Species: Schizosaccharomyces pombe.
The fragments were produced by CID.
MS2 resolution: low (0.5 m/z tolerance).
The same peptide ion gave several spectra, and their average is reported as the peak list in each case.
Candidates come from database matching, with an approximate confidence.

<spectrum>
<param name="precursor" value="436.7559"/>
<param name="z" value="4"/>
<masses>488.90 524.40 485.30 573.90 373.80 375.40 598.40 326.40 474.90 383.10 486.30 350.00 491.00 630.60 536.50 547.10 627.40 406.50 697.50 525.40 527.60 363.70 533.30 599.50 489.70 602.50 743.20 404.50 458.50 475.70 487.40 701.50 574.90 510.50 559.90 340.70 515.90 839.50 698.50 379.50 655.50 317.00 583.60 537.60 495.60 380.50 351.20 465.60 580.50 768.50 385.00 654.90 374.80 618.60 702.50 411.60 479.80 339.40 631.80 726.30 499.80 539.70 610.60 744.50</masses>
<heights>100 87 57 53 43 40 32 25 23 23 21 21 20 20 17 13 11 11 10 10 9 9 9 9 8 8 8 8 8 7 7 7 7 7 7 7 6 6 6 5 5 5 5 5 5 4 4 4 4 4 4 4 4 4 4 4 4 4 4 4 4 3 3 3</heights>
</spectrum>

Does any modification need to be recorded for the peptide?
None to report.

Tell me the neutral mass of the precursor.
1742.994 Da [(m/z − 1.00728) × 4].

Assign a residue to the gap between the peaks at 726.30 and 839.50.
Taking the difference yields 113.20, in agreement with leucine or isoleucine (L/I), residue mass 113.08.

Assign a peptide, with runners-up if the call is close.
HFGREVIHAVLPQLK - near certain, 99%

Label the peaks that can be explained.
485.30 (y4), 598.40 (y5), 697.50 (y6), 768.50 (y7), 536.50 (y14+++), 627.40 (b5), 726.30 (b6), 363.70 (b6++), 839.50 (b7), 488.90 (b8++), 326.40 (b8+++), 524.40 (b9++), 573.90 (b10++), 383.10 (b10+++), 630.60 (b11++), 486.30 (y4 13C), 599.50 (y5 13C), 698.50 (y6 13C)

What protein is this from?
MYG1 protein C694.04c (SPAC694.04c, Q9P7T6), residues 92 to 106.